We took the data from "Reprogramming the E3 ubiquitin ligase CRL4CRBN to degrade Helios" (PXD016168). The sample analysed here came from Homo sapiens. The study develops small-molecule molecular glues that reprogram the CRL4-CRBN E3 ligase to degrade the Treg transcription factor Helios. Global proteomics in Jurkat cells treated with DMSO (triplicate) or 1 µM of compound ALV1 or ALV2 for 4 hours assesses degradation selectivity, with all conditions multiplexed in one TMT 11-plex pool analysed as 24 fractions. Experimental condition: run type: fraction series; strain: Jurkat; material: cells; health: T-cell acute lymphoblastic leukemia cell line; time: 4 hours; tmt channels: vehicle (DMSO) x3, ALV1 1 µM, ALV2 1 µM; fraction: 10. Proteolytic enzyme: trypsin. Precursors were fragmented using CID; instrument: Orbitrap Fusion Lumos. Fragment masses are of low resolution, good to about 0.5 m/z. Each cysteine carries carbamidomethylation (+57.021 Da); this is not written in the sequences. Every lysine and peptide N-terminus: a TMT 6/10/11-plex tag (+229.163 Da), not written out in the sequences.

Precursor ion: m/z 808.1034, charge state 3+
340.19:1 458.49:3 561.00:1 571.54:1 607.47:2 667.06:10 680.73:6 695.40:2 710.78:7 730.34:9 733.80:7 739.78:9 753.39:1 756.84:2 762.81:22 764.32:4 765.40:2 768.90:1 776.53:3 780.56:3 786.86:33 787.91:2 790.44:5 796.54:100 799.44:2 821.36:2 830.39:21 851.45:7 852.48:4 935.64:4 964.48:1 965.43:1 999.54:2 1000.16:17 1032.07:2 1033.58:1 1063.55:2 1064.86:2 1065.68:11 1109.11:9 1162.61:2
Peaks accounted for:
y6 667.06
y7 +P 764.32
y8 +S 851.45
y9 +L 964.48
y10 +V 1063.55
b4(2+) 458.49
b9(2+) 730.34
b10(2+) +L 786.86
b11(2+) +S 830.39
y7 13C 765.40
y8 13C 852.48
Peptide matches:
1. QEAKPEAFVLSPLEMSST | confident
Molecular formula: C102[13C]8H178N22[15N]2O34S
Monoisotopic mass: 2421.2867 Da
Share of listed intensity explained: 30%
Cleavages seen: 6 of 17
Taxon: Homo sapiens
Neutral mass: 2421.288 Da
Order not shown by the fragments: Q1-K4, P5-F8, L13-T18